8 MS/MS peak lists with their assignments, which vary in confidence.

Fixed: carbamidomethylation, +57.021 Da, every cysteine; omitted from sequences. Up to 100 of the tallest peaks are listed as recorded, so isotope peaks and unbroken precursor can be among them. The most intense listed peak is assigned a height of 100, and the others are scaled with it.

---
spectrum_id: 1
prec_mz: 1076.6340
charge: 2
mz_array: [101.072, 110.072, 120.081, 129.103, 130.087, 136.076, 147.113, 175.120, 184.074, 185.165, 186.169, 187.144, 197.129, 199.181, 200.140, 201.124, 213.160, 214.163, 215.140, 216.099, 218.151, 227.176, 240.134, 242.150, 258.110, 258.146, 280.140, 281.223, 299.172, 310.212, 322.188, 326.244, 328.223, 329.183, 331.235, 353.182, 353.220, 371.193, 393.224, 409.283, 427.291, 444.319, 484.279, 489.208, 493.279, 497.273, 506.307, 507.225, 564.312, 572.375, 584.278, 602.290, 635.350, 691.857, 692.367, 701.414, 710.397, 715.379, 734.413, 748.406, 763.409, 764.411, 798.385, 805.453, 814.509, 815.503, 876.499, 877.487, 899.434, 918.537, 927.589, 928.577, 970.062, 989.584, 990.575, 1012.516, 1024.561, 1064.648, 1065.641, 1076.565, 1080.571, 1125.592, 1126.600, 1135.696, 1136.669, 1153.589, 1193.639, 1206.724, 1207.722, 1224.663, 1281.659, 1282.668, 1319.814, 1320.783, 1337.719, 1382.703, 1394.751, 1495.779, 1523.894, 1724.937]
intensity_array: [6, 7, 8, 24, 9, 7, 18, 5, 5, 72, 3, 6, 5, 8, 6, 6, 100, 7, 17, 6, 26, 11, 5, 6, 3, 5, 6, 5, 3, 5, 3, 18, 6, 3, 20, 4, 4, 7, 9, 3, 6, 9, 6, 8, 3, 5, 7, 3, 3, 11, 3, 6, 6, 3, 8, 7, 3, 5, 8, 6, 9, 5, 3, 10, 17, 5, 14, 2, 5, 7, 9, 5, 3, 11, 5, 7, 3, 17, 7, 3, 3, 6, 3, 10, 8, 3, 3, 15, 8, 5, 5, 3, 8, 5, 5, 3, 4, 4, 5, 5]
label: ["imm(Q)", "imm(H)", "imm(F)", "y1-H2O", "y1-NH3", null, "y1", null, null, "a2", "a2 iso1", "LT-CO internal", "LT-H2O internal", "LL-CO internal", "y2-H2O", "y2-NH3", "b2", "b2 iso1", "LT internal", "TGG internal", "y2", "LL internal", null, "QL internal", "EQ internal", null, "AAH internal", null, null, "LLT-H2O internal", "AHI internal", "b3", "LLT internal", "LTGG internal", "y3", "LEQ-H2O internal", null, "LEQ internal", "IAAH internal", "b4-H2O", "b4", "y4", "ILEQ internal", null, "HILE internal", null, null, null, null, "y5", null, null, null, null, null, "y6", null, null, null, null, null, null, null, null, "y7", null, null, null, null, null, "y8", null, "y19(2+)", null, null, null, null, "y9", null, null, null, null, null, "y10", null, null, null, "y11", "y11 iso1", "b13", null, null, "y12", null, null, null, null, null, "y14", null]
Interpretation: VLLTGGSGFIAAHILEQLLAK isolated at M+1, near certain, 99%

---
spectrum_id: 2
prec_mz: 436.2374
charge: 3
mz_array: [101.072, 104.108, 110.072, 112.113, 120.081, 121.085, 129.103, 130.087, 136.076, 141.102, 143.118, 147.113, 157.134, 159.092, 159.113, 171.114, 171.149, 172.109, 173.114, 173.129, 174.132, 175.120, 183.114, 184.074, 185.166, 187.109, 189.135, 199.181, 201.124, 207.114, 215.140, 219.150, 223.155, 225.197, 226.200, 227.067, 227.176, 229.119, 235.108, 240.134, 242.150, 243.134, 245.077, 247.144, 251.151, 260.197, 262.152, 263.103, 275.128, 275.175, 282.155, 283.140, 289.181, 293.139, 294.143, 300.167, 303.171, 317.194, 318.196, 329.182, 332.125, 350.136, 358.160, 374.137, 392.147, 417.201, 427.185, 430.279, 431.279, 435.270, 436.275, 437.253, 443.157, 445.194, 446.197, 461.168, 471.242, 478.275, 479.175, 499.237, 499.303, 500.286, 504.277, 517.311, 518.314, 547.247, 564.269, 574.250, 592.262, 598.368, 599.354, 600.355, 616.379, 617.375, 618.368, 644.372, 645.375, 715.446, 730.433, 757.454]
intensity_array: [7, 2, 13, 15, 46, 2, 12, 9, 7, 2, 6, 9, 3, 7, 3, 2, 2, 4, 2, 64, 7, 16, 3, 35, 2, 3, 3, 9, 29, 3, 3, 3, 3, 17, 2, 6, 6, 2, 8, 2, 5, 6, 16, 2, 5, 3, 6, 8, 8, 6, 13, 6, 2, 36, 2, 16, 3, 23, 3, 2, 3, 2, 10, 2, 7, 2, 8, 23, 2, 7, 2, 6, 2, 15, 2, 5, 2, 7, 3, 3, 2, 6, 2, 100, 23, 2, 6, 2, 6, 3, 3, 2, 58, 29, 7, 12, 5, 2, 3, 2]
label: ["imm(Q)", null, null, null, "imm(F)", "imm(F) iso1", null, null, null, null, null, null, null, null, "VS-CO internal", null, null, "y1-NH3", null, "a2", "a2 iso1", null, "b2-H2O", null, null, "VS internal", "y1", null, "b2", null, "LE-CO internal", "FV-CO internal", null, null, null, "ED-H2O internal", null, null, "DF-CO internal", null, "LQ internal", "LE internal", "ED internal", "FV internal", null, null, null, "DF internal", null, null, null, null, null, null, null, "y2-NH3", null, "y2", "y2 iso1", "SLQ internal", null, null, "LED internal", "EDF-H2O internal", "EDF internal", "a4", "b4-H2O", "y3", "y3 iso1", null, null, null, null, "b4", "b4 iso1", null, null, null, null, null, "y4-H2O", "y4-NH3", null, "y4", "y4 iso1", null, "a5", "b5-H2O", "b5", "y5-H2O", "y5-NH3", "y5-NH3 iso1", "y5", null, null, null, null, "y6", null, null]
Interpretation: SLEDFVVSLQR(+14.02), very likely, 90%

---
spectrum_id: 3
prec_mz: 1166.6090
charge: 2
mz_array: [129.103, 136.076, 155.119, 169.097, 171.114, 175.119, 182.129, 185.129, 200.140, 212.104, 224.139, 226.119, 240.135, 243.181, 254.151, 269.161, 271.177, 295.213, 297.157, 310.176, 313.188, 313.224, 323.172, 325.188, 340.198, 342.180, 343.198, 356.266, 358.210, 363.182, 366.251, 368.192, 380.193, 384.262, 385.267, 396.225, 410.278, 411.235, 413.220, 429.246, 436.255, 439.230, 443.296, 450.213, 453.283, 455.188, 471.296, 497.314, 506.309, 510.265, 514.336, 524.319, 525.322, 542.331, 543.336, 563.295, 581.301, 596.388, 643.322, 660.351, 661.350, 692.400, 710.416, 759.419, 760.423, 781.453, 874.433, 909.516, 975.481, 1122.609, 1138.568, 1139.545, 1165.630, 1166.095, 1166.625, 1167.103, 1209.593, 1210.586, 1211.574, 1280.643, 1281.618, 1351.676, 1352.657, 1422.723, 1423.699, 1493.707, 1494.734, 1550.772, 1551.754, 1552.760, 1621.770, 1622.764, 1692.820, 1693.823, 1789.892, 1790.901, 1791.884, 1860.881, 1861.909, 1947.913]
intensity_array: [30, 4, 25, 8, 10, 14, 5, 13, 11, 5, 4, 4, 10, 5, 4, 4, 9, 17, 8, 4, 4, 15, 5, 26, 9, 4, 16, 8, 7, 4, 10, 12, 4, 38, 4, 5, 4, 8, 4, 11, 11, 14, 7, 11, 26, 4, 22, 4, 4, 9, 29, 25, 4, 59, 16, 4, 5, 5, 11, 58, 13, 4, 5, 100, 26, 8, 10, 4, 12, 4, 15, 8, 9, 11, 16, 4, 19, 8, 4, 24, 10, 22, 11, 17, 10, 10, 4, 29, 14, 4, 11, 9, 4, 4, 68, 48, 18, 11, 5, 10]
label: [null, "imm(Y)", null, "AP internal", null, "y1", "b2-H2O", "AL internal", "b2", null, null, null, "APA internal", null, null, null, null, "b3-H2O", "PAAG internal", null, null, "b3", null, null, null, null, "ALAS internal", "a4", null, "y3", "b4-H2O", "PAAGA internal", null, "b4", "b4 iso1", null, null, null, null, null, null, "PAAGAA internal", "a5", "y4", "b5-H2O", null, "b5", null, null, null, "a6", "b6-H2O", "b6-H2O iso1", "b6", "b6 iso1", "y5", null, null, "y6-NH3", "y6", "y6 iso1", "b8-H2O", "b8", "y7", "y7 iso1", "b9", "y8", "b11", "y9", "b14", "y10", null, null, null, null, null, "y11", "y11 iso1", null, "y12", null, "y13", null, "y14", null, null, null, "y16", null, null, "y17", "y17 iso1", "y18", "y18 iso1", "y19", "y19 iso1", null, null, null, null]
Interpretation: KALASAPAAGAAAAAYTDVPISGMR isolated at M+1, near certain, 99%

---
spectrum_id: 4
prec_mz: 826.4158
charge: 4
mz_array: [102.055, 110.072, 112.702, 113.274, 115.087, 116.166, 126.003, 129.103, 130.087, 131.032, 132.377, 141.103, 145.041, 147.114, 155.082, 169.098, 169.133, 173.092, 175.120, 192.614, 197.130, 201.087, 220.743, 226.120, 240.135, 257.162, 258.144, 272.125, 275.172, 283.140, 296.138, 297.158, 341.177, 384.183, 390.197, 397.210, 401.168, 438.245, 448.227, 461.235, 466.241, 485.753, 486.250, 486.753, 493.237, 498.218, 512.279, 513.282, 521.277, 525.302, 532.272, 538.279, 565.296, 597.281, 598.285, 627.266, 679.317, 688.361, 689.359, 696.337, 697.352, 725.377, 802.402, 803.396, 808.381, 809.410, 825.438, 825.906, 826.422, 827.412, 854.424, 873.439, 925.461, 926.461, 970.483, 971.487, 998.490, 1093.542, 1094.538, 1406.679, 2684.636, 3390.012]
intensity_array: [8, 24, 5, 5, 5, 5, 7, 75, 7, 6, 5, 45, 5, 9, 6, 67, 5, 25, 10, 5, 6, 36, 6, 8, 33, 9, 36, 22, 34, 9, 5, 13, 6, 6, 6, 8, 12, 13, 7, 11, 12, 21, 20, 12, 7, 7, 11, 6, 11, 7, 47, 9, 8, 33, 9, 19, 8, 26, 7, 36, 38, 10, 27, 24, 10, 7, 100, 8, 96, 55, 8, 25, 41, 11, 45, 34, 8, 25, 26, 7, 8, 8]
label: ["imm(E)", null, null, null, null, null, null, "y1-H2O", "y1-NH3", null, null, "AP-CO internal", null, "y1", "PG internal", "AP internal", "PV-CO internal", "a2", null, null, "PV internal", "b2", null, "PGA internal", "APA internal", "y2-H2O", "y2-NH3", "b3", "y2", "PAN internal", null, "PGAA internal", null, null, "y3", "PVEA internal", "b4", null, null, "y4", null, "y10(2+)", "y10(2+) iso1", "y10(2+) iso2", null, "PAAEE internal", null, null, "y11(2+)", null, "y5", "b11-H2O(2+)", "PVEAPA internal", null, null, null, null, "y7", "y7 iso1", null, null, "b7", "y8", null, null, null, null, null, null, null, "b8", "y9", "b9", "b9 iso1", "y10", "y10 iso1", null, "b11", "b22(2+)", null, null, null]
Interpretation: AEAEKPVEAPAPAAEEEVKSPGAAPANGVAADQK isolated at M+3, near certain, 99%

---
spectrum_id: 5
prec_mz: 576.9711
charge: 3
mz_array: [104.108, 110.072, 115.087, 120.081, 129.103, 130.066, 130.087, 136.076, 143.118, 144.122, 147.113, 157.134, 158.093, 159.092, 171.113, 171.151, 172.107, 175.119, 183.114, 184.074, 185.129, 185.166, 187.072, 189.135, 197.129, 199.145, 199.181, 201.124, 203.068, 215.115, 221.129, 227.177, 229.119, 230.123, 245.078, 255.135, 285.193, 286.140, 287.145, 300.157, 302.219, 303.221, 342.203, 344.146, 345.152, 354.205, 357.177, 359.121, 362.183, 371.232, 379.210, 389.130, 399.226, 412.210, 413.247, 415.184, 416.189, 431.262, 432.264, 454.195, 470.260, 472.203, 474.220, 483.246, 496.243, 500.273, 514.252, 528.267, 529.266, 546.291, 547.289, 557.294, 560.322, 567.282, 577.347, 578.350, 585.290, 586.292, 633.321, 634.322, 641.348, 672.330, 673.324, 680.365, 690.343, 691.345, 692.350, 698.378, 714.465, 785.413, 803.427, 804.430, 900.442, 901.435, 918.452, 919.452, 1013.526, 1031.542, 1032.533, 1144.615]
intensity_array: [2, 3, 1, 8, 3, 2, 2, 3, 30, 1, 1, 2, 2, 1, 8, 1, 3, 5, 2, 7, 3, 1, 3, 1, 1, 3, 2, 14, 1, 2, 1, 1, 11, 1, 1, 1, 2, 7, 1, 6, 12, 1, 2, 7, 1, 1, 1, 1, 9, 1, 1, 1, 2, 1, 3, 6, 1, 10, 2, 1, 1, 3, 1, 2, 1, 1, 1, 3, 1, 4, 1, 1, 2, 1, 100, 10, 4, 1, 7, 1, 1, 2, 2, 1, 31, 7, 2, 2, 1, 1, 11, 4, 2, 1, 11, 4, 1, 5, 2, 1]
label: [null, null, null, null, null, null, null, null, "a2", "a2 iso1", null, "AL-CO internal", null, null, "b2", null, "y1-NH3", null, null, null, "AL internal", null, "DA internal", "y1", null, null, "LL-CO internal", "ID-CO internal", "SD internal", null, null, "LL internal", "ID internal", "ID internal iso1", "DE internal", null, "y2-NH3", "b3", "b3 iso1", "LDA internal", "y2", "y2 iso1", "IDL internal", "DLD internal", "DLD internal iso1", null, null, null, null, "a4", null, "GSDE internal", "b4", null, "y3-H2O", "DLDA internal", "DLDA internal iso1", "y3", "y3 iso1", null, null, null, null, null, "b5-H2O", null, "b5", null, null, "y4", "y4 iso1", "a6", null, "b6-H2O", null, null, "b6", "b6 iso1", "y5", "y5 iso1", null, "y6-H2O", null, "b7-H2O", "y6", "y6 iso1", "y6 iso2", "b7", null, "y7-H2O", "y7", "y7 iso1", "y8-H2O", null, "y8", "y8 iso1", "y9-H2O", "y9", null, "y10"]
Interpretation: GIDLDALLDLGSDELR(+14.02), likely, 75%; or GIDLDALLDLGSDE(+14.02)LR, long shot, 10%
These differ only in where the modification sits.

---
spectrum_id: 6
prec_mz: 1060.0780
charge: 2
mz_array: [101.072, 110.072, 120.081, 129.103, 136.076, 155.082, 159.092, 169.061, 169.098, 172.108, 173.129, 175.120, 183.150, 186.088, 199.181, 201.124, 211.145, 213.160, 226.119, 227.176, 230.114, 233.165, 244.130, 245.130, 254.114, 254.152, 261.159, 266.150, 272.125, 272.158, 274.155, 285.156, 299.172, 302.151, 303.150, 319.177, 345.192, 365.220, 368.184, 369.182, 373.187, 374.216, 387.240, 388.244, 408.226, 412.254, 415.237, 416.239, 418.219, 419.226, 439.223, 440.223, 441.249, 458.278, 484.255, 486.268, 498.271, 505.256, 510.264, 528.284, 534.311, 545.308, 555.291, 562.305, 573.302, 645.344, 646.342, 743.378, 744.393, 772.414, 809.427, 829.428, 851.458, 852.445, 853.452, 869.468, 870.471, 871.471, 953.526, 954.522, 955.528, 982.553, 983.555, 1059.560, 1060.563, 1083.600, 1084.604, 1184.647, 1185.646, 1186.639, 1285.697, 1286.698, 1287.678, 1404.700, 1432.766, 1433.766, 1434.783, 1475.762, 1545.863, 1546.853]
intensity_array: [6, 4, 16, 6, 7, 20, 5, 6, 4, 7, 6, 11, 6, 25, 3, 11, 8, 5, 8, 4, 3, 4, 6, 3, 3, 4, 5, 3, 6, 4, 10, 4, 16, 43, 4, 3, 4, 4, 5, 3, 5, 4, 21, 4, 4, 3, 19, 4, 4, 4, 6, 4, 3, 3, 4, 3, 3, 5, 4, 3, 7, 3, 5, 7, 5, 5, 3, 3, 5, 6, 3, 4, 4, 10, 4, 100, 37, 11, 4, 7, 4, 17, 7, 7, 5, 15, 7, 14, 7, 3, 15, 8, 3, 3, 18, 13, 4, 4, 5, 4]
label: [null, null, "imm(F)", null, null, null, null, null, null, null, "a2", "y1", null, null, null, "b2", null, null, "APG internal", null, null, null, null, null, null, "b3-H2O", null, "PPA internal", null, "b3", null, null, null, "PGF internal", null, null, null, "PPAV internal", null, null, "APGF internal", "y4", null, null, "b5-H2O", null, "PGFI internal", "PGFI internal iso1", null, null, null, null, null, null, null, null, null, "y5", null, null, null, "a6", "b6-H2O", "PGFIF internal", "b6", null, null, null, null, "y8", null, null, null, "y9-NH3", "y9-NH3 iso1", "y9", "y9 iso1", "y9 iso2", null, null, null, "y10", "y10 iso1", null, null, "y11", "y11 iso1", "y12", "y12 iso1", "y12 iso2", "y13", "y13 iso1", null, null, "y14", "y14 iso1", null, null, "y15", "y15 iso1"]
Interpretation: SLAPGFIFTTTLPPAVMAGAR isolated at M+1, near certain, 99%

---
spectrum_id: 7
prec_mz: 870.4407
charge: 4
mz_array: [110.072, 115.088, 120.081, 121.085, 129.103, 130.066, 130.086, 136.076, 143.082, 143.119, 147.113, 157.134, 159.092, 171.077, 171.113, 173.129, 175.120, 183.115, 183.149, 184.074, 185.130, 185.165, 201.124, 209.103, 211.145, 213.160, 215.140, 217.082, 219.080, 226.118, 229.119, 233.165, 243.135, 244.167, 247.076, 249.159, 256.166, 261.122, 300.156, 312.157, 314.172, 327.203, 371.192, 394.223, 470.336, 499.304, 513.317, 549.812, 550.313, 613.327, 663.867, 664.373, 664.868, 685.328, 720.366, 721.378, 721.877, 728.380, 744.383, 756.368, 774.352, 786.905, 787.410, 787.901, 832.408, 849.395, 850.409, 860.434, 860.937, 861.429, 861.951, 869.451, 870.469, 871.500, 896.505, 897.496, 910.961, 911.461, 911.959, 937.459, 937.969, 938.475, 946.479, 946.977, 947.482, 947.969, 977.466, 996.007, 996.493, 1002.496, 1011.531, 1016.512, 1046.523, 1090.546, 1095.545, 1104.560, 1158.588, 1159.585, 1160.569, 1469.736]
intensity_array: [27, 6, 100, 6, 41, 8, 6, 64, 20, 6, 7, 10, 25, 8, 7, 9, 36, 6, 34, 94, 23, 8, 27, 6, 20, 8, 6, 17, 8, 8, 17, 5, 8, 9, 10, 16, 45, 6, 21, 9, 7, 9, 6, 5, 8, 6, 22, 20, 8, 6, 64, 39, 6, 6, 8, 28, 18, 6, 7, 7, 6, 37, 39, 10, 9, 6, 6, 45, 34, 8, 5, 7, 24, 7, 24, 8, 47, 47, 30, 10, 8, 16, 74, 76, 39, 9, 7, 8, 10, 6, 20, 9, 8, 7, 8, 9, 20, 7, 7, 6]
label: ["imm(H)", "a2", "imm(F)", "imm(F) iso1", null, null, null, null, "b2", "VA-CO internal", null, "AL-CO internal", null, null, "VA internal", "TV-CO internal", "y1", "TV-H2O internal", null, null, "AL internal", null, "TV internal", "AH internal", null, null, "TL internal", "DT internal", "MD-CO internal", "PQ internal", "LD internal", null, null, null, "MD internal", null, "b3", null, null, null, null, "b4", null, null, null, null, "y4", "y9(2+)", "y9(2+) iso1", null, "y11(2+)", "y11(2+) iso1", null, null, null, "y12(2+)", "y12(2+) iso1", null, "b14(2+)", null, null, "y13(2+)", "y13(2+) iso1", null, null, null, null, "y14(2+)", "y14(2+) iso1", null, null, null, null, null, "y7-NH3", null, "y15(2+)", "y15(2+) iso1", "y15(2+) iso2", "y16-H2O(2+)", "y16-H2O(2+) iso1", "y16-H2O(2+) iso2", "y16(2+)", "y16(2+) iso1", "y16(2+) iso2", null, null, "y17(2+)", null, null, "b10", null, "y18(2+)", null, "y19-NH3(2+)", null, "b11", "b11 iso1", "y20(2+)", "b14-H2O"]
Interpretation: AALAFDAHTLFLDTVATFMDVENAPFRPQLR isolated at M+1, near certain, 99%

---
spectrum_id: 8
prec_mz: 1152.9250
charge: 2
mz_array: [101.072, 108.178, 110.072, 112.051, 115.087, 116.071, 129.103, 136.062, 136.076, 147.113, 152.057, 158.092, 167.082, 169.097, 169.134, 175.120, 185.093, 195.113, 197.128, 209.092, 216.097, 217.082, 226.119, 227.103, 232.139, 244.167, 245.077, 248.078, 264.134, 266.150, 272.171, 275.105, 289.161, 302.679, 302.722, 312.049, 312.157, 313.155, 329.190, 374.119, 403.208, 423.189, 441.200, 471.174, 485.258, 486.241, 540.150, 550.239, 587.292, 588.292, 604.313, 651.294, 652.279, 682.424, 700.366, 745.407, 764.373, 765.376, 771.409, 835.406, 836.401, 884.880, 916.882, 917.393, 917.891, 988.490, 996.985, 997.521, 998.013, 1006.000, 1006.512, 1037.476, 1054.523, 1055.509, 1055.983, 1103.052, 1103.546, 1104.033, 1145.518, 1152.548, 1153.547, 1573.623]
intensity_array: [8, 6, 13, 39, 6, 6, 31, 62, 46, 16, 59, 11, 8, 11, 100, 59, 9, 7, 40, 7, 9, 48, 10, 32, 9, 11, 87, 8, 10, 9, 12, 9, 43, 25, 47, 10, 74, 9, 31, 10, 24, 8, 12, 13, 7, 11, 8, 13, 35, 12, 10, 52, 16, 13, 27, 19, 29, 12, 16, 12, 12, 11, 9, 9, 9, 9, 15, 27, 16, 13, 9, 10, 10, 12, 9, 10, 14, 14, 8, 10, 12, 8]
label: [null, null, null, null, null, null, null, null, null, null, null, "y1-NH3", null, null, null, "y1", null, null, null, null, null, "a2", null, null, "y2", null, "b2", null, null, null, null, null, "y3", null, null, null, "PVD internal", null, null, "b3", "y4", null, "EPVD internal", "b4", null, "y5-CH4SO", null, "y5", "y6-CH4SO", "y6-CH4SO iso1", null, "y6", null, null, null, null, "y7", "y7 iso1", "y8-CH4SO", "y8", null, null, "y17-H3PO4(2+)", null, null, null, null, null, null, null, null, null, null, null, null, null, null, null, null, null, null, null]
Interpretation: DEEPVDES(+79.97)DEDEALTM(+15.99)NGGR isolated at M+1, near certain, 99%

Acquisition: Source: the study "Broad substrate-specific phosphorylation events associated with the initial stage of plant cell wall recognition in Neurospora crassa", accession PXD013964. Derived from Neurospora crassa. The proteins underwent trypsin digestion. These spectra were measured on Q Exactive.